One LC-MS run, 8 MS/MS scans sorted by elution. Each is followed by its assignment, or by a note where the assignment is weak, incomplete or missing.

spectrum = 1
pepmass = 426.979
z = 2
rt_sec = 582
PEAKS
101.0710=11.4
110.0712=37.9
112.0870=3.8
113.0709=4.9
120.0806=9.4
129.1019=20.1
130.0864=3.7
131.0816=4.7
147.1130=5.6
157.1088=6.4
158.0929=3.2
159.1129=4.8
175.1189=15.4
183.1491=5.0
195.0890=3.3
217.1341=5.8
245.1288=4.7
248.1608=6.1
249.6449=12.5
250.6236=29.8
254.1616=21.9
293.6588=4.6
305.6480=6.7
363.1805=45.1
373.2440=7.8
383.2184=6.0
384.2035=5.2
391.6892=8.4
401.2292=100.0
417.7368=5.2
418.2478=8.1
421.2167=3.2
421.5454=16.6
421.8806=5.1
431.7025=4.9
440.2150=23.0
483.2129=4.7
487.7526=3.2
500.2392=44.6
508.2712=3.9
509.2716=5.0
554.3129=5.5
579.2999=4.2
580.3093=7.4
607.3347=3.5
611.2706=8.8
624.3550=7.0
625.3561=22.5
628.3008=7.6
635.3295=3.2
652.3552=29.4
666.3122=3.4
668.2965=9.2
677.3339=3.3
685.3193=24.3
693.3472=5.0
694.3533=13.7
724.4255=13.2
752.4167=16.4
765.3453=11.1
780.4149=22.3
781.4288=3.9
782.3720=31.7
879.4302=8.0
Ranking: no confident match
A peptide near this m/z would explain some peaks: RPFPPGQHGMR (3+, m/z 427.22): y1 175.1189, b2 254.1616, y3 363.1805, b3 401.2292, y4 500.2392, y5 628.3008, b6 652.3552, y6 685.3193, b7 780.4149, y7 782.3720, y8 879.4302

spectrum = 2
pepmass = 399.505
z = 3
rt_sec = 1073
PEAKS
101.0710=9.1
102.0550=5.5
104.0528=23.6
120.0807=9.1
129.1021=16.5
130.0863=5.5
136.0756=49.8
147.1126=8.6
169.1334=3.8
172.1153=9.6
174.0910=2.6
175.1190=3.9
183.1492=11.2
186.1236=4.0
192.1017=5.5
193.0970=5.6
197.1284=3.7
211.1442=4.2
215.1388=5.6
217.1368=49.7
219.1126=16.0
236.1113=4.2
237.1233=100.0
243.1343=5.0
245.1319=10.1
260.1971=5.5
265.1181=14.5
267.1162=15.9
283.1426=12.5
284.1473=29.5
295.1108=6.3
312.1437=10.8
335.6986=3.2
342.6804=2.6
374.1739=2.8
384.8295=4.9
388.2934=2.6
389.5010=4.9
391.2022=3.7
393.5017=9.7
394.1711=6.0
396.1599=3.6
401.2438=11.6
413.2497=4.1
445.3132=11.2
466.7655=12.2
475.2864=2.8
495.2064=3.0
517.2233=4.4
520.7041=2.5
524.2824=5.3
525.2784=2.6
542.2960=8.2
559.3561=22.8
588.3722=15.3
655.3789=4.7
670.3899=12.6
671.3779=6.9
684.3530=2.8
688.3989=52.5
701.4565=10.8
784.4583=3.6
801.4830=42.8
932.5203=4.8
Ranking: none found
A peptide near this m/z would explain some peaks: TYMLENGKLK (3+, m/z 399.55): y1 147.1126, y2 260.1971, b2 265.1181, y3 388.2934, b3 396.1599, y4 445.3132, y5 559.3561, y6 688.3989, y7 801.4830, y8 932.5203

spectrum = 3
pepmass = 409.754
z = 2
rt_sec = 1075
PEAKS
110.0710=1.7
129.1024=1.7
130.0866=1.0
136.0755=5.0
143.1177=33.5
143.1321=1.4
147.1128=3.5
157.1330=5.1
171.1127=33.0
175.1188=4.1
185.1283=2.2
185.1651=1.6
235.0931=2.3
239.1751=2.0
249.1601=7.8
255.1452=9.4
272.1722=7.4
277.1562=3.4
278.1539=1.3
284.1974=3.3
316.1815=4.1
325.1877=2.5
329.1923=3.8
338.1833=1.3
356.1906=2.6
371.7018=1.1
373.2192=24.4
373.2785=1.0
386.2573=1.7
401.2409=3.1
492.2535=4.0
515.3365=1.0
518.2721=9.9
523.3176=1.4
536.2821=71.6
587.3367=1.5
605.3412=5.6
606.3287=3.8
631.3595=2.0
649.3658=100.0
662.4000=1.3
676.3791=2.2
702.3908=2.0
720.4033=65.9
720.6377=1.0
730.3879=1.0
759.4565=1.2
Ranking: none found
A peptide near this m/z would explain some peaks: VALYTPR (2+, m/z 410.24): b2 171.1127, y1 175.1188, y2 272.1722, b3 284.1974, y3 373.2192, y4 536.2821, y5 649.3658, y6 720.4033

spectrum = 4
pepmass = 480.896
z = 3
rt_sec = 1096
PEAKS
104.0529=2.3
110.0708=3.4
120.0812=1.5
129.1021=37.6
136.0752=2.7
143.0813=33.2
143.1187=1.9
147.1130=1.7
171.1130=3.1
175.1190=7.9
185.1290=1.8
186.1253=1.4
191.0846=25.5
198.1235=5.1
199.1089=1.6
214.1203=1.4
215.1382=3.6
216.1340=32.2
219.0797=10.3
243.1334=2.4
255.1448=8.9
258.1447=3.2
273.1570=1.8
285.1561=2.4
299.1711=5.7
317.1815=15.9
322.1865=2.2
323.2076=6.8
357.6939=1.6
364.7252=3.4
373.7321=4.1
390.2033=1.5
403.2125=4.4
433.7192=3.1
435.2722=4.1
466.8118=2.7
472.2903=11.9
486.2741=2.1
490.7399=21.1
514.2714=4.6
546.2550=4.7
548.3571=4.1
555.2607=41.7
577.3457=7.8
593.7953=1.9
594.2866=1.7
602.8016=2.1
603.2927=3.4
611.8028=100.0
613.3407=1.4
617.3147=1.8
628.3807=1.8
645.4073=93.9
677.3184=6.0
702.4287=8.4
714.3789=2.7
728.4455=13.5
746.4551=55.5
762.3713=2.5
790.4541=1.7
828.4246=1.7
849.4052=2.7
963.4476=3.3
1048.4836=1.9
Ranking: {"SMLENSGYRPMR": "95%"}
Marked peaks:
- y10++, 611.8028
- y9++, 555.2607
- a2, 191.0846
- y8++, 490.7399
- b2, 219.0797
- y1, 175.1190
- y11++, 677.3184
- y9-H2O++, 546.2550
- y3, 403.2125
- y10-NH3++, 603.2927
- y8-NH3, 963.4476
- y7++, 433.7192
- Y immonium, 136.0752
- y7-NH3, 849.4052
- y6-NH3, 762.3713
- M immonium, 104.0529
- y10-H2O++, 602.8016
- y6++, 390.2033
Likely also present: SKTPIIFR (2+, m/z 481.30): b2 216.1340, b3 317.1815, y2 322.1865, y3 435.2722, y4 548.3571, y5 645.4073, y6 746.4551

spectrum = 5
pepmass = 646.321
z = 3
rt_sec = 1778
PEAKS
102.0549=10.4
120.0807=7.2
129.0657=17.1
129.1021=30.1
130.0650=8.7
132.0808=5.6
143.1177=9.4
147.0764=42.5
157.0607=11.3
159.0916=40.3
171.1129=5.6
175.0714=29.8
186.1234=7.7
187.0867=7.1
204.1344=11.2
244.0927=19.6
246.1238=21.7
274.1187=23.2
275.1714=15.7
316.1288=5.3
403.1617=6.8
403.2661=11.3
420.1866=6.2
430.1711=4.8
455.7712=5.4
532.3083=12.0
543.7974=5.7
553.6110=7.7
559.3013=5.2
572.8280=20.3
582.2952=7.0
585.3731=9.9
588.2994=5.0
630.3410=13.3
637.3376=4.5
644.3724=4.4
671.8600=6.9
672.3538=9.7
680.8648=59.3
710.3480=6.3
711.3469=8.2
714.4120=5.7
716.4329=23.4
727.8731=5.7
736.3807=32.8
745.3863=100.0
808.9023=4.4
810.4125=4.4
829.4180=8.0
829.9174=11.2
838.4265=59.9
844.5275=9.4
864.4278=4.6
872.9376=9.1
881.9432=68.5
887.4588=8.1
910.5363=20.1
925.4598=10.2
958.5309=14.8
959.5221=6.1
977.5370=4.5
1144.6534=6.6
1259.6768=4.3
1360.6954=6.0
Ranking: unknown

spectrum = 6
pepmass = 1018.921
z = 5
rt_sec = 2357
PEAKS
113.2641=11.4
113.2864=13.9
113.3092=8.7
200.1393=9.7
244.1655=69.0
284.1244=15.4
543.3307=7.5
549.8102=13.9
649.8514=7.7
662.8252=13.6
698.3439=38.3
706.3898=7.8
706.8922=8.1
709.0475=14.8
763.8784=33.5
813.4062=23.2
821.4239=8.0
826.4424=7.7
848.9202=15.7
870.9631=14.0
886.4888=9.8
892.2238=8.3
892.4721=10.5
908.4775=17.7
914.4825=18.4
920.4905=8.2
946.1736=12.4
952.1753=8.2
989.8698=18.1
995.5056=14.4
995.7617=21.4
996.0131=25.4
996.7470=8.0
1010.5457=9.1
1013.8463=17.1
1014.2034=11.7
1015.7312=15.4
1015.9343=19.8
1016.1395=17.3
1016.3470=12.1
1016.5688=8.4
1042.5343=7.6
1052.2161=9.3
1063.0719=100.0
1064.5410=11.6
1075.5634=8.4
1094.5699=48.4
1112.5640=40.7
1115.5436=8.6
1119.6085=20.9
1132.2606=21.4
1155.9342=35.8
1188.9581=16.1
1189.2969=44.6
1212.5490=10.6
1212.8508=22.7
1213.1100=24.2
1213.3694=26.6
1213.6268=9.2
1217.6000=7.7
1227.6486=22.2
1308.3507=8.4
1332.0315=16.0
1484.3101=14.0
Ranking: unidentified

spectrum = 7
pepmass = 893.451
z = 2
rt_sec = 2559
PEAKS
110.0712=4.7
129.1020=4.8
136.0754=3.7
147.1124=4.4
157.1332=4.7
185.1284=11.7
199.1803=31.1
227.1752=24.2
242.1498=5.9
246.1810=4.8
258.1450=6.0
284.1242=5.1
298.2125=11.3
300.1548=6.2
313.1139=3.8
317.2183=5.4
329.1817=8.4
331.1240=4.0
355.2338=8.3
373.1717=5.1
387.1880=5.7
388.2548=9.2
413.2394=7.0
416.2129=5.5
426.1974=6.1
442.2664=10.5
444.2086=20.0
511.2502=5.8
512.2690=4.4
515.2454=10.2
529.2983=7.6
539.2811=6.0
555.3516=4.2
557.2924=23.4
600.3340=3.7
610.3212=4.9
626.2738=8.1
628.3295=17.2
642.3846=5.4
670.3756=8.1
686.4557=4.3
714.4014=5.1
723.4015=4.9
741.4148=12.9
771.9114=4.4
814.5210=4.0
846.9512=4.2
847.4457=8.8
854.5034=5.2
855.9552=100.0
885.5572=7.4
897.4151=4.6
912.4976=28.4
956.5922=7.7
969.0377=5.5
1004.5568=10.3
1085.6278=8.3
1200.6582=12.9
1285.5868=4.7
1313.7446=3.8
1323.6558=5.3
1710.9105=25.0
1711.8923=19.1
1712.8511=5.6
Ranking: none found
A peptide near this m/z would explain some peaks: ILADSGIAIIPADNLDEAAQKAVAAVK (3+, m/z 893.17): y1 147.1124, b2 227.1752, y2 246.1810, b3 298.2125, y3 317.2183, y4 388.2548, b4 413.2394, b6 557.2924, b7 670.3756, y7 686.4557, b8 741.4148, b9 854.5034, y9 885.5572, y10 956.5922, y11 1085.6278, y12 1200.6582, y13 1313.7446, y17 1710.9105

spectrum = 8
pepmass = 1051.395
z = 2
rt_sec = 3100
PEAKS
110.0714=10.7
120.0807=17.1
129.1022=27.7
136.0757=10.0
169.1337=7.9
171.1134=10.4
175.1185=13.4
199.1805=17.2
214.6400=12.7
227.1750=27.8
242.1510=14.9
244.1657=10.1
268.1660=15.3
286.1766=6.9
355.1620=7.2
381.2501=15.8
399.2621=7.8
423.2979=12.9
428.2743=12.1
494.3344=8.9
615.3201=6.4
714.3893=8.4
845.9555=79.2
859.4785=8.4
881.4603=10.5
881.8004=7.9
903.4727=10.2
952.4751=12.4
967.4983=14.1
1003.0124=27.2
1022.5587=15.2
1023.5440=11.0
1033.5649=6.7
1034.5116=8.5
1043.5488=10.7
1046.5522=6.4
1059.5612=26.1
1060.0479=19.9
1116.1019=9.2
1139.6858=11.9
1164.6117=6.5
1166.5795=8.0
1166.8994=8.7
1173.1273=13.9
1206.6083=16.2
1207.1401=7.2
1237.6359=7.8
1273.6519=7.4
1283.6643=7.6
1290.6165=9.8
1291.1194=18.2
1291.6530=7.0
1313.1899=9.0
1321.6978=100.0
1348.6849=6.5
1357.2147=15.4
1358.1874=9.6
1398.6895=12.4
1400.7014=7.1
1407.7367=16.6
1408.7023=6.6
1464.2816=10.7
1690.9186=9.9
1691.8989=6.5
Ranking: none found
A peptide near this m/z would explain some peaks: VAALMEVLKLAPQEYVDNFYGDVKAEIK (3+, m/z 1051.89): b2 171.1134, b3 242.1510, b6 615.3201, b7 714.3893, y9 1022.5587, b11 1139.6858, y11 1283.6643, y12 1398.6895

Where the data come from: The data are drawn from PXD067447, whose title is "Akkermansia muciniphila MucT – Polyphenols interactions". The analysed material came from Akkermansia muciniphila ATCC BAA-835. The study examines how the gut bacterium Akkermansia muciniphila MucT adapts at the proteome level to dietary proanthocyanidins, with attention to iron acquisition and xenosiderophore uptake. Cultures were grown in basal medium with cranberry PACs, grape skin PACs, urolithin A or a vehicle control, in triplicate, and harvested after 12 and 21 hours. Sample details: strain: MucT (ATCC BAA-835); material: cells; medium: basal medium; treatment: vehicle control; time: 21 h. The peptides result from digestion with trypsin. The peptide ions were fragmented by HCD; the mass spectrometer was Orbitrap Exploris 480.